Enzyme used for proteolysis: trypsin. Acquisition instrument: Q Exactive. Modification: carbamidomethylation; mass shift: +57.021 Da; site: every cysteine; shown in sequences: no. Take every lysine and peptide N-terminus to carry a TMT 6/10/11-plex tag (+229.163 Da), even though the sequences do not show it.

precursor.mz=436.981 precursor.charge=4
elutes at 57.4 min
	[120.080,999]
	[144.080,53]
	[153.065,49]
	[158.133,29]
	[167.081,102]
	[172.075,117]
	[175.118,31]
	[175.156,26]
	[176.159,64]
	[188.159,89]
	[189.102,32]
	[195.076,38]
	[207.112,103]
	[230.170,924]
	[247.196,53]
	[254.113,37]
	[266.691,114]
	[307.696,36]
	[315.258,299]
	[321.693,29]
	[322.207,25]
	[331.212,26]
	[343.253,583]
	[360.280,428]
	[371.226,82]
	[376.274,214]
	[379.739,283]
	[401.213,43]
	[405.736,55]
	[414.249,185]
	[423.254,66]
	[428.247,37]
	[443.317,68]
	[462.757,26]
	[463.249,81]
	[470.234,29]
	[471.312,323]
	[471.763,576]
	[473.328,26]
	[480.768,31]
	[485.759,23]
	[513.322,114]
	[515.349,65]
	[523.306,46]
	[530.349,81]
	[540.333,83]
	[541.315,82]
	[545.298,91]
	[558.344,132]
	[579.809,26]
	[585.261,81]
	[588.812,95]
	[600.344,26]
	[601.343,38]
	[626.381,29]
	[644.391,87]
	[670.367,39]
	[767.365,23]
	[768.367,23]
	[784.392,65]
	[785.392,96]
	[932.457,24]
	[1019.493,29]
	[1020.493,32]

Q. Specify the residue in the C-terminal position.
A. That is lysine (K).

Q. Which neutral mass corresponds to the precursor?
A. Mass (neutral) 1743.895 Da, computed as (m/z − 1.00728) × 4.

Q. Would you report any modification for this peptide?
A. Yes, the peptide is modified: phosphorylation on S6.

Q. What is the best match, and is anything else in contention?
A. LQSFDS[Phospho]PERK
Reliability: 99%
Next best: none

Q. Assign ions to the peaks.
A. imm. F = 120.080; tag ion = 230.170; y2^2+ = 266.691; a1 = 315.258; y3-H2O^2+ = 322.207; y3^2+ = 331.212; b1 = 343.253; y4-NH3^2+ = 371.226; y1 = 376.274; y4^2+ = 379.739; y5-H3PO4^2+ = 414.249; a2 = 443.317; b2 = 471.312; y6-H3PO4^2+ = 471.763; y2-NH3 = 515.349; a3 = 530.349; b3-H2O = 540.333; b3-NH3 = 541.315; y7-H3PO4^2+ = 545.298; b3 = 558.344; y8-H3PO4^2+ = 588.812; y3-NH3 = 644.391

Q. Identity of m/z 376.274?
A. The ion y1 gives the peak at m/z 376.274; it corresponds to the last residue (K), charge 1+.

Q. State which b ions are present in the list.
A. b1, b2 and b3.

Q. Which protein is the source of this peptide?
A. RNA-binding protein 6 (RBM6, P78332), residues 1020 to 1029.